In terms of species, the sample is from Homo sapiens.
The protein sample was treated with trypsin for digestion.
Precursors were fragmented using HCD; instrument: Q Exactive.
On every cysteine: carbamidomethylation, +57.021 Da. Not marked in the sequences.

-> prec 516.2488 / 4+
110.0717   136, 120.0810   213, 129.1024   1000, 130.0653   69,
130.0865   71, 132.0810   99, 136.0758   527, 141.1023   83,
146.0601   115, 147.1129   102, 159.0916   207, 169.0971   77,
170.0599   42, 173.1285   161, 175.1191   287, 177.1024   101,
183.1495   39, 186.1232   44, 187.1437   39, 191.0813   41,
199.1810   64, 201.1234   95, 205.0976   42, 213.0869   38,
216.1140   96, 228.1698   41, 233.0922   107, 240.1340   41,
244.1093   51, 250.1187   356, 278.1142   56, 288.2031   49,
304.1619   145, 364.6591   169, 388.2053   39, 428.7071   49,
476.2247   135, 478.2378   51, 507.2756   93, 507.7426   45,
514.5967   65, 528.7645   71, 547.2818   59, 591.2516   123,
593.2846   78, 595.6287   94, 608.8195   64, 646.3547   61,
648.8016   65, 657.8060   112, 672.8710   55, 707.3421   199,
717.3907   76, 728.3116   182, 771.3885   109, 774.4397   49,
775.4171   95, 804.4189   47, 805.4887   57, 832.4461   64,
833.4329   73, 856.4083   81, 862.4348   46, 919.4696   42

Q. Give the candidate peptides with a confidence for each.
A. {"NYGWKVEETVKHDWDR": "high"}

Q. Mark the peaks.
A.
y1	175.1191
y3	476.2247
y4	591.2516
y5	728.3116
y5^2+	364.6591
y6	856.4083
y6^2+	428.7071
y7^2+	478.2378
y8^2+	528.7645
y9^2+	593.2846
y10^2+	657.8060
y11^2+	707.3421
y12^2+	771.3885
y12^3+	514.5967
y14^3+	595.6287
b2	278.1142
y10-H2O^2+	648.8016
a2	250.1187
int. TV-CO	173.1285
int. TV	201.1234
int. GW-CO	216.1140
int. KV	228.1698
int. GW	244.1093
imm. H	110.0717
imm. Y	136.0758
imm. W	159.0916

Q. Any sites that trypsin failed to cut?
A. Yes, 2; the enzyme did not cut after K5 and K11.

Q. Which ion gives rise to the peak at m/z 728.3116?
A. m/z 728.3116 is due to y5, that is, the last 5 residues (HDWDR), charge 1+.

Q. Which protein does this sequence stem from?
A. Thioredoxin reductase 1, cytoplasmic (TXNRD1, Q16881), residues 235 to 250.

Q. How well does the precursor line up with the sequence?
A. Calculation gives m/z 516.2499, hence an error of -2.1 ppm.